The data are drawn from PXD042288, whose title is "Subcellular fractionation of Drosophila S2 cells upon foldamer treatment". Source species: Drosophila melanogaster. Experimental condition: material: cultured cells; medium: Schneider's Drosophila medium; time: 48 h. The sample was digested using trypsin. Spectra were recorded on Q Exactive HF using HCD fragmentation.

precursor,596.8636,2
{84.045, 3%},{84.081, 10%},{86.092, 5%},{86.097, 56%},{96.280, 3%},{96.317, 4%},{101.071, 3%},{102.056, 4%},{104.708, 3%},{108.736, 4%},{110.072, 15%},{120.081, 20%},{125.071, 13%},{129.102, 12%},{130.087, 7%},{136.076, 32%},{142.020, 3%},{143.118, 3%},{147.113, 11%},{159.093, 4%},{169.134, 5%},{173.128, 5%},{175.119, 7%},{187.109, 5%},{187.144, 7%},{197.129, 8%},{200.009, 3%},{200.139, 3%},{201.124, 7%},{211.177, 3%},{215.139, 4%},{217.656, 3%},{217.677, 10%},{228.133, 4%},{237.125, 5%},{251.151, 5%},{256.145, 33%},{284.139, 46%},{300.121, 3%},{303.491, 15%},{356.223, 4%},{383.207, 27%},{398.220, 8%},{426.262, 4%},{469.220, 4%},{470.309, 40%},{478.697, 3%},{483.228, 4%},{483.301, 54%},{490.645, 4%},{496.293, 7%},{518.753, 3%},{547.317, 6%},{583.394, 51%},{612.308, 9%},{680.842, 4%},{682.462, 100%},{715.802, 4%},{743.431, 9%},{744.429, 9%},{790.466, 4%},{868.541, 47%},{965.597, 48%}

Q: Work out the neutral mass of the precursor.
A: 1191.713 Da. Working: subtract the proton mass 1.00728 from the m/z, then multiply by 2.

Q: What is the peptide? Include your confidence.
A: AGVPWVLPVVR
How sure: 99%
Lower-ranked matches: none

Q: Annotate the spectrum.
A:
86.10 Imm-L/I
101.07 a2
159.09 Imm-W
169.13 int. VP-28
175.12 y1
197.13 int. VP
200.14 a3
228.13 b3
256.15 int. PW-28
284.14 int. PW
383.21 int. VPW
426.26 y7-17^2
470.31 y4
483.30 y8^2
496.29 int. PWVL
583.39 y5
682.46 y6
868.54 y7
965.60 y8

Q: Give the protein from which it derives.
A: Aspartate aminotransferase, cytoplasmic (Got1, Q8IHB4), residues 74 to 84.